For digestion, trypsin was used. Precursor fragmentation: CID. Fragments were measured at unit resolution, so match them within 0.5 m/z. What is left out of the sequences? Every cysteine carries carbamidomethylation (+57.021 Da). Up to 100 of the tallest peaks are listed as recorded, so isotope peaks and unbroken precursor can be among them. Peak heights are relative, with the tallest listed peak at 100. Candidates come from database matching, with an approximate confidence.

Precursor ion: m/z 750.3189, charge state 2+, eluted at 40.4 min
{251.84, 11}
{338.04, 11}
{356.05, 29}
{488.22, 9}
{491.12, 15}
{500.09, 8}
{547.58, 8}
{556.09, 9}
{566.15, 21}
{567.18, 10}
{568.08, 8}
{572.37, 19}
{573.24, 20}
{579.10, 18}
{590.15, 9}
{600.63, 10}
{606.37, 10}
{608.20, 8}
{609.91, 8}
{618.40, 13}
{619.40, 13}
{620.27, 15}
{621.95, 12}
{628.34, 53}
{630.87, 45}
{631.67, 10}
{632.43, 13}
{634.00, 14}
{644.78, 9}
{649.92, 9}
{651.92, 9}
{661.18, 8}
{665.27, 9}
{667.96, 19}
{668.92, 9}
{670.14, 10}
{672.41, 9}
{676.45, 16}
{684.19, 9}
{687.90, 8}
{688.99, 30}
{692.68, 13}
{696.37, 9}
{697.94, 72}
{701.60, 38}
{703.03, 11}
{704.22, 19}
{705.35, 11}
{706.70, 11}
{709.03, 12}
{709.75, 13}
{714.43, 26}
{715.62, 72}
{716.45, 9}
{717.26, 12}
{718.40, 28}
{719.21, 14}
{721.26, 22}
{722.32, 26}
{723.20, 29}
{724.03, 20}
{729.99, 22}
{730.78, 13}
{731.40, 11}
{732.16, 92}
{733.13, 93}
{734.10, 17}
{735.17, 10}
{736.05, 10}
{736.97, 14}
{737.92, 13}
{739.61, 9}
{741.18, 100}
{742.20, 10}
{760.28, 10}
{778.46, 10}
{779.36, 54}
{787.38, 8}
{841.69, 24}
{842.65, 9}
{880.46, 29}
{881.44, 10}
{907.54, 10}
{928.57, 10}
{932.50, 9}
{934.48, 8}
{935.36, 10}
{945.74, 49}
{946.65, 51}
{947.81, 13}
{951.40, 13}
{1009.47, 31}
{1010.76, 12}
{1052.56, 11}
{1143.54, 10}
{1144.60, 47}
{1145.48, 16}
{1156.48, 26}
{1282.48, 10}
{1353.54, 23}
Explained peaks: 741.18 -> p-H2O(2+); 779.36 -> y9; 628.34 -> y13(2+); 1009.47 -> y11; 880.46 -> y10; 1156.48 -> y12; 722.32 -> y8; 1353.54 -> b14; 721.26 -> b6; 620.27 -> b5; 491.12 -> b4; 881.44 -> y10 13C; 1282.48 -> b13; 760.28 -> b7-H2O; 665.27 -> y7; 608.20 -> y6
Candidates:
  DEVM(+15.99)ETGGGGDFAAK (prob. 99%)
Modifications: oxidation on M4
Chemical formula: C61H94N16O26S
Share of listed intensity explained: 22%
Backbone bonds with an ion: 10 of 14
Residues whose order the peaks leave open: D1-E2, G10-A13